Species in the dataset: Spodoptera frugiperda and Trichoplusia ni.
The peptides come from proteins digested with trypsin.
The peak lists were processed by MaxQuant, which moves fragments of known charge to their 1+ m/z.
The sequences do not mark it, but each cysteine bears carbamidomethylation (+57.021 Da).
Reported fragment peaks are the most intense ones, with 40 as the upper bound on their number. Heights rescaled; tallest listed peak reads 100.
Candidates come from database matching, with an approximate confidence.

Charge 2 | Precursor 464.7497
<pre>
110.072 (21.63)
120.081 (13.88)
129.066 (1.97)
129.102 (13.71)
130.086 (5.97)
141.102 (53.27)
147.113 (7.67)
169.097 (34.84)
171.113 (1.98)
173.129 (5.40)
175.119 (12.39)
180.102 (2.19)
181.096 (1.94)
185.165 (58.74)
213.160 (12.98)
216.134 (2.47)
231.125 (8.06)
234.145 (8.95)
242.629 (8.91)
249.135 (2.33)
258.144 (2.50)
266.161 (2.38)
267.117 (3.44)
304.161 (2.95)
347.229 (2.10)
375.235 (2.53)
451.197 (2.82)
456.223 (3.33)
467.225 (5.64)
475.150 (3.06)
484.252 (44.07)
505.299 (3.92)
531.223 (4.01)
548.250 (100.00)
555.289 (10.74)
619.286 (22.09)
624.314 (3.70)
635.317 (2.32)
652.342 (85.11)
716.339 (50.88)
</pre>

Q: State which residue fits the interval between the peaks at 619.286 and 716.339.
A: Gap of 97.053 observed, consistent with residue mass 97.053 for proline (P).

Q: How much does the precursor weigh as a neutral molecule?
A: Neutral mass: 927.485 Da; formula: (m/z − 1.00728) × 2.

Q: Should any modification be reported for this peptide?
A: Yes. Modification(s): oxidation on M6.

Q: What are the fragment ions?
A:
141.102,PA-CO internal
169.097,PA internal
175.119,y1
185.165,a2
213.160,b2
304.161,y2
451.197,y3
484.252,y4-CH4SO
531.223,y4-NH3
548.250,y4
555.289,y5-CH4SO
619.286,y5
652.342,y6-CH4SO
716.339,y6

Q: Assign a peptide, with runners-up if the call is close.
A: IVPAPM(+15.99)ER, 99%

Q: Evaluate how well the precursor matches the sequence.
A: A theoretical m/z of 464.7497 puts the error at +0.1 ppm.

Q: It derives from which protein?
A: Nuclear cap-binding protein subunit 2 (LOC118262412, A0A2H1WMG3, Spodoptera frugiperda), residues 154 to 161.

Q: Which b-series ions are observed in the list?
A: b2.